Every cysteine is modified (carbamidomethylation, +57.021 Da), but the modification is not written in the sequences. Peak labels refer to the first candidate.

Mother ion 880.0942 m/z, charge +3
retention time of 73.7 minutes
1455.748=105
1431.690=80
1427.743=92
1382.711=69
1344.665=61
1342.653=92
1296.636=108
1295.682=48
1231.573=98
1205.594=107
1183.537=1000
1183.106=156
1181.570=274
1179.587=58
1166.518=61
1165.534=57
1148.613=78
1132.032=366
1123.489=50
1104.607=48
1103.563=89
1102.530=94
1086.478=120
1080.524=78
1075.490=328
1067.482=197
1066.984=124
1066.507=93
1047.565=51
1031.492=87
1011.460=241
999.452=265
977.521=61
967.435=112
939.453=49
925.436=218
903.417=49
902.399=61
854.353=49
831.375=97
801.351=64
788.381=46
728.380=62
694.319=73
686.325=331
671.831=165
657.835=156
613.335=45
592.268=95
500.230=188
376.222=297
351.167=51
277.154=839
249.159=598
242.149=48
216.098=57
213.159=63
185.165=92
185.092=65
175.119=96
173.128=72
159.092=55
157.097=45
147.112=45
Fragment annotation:
y1+ 175.12
y5+ 686.33
y6+ 801.35
y7+ 902.40
y8+ 999.45
y8++ 500.23
y9+ 1086.48
y10+ 1183.54
y10++ 592.27
y15++ 925.44
y17++ 1011.46
y18++ 1075.49
y19++ 1132.03
y20++ 1181.57
b2+ 277.15
b3+ 376.22
b10+ 1205.59
b11+ 1342.65
b11++ 671.83
b12+ 1455.75
b12++ 728.38
y10-H2O+ 1165.53
y10-NH3+ 1166.52
y18-NH3++ 1066.98
a2+ 249.16
a12+ 1427.74
internal PS-CO 157.10
internal PS 185.09
internal LV-CO 185.17
internal LV 213.16
internal IQ 242.15
y18-NH3++ isotope 1067.48
Likeliest peptide: YLVIQGDERMHLPSPTDSNFYR
Certainty: 0.99
Calculated mass: 2637.2646 Da
Intensity explained: 74%
Bonds covered: 14 of 21
Protein: Epidermal growth factor receptor (EGFR, P00533)
Position in protein: 978-999

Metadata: The sample comes from Homo sapiens. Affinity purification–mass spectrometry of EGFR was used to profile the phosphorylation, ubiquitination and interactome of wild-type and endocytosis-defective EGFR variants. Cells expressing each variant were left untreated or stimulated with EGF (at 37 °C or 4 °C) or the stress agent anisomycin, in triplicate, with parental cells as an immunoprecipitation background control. Recorded for this sample: material: cells; genotype: wild type EGFR; extract: EGFR immunoprecipitate; method: AP-MS, Q Exactive. Enzyme used for proteolysis: trypsin. The technique used to fragment the peptides was HCD.